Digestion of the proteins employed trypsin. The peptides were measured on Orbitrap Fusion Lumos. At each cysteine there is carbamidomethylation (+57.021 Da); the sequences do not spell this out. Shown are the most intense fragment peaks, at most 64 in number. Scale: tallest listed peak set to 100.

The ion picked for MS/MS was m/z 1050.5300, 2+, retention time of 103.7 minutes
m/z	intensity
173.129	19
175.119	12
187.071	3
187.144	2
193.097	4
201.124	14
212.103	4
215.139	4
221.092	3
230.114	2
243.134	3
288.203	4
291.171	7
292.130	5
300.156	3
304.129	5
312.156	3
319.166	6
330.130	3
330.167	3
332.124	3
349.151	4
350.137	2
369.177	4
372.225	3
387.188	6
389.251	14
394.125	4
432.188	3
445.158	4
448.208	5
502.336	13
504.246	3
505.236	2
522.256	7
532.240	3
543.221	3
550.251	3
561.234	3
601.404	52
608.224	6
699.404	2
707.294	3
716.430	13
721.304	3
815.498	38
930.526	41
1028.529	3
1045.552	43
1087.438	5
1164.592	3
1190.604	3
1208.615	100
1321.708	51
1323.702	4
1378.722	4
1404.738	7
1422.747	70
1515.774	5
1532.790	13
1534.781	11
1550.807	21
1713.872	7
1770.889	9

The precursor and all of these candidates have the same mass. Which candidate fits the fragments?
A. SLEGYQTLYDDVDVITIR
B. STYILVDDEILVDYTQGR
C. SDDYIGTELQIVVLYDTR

A = SLEGYQTLYDDVDVITIR. Matching b and y ions: 19 for A, 1 for B and 1 for C.

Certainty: secure
Fragment assignments:
173.129 → a(2)
175.119 → y(1)
187.071 → int EG
187.144 → int TL-CO
193.097 → int GY-CO
201.124 → b(2)
212.103 → int QT-H2O
215.139 → int TL
221.092 → int GY
230.114 → int QT
243.134 → int LE
288.203 → y(2)
292.130 → int YQ
300.156 → int LEG
312.156 → b(3)-H2O
330.130 → int DDV
330.167 → b(3)
332.124 → int EGY-H2O
349.151 → int GYQ
350.137 → int EGY
369.177 → b(4)-H2O
372.225 → y(3)-NH3
387.188 → b(4)
389.251 → y(3)
394.125 → int YDD
445.158 → int DDVD
502.336 → y(4)
522.256 → a(5)
532.240 → b(5)-H2O
550.251 → b(5)
601.404 → y(5)
699.404 → y(6)-NH3
716.430 → y(6)
815.498 → y(7)
930.526 → y(8)
1028.529 → y(9)-NH3
1045.552 → y(9)
1190.604 → y(10)-H2O
1208.615 → y(10)
1321.708 → y(11)
1404.738 → y(12)-H2O
1422.747 → y(12)
1532.790 → y(13)-H2O
1550.807 → y(13)
1713.872 → y(14)
1770.889 → y(15)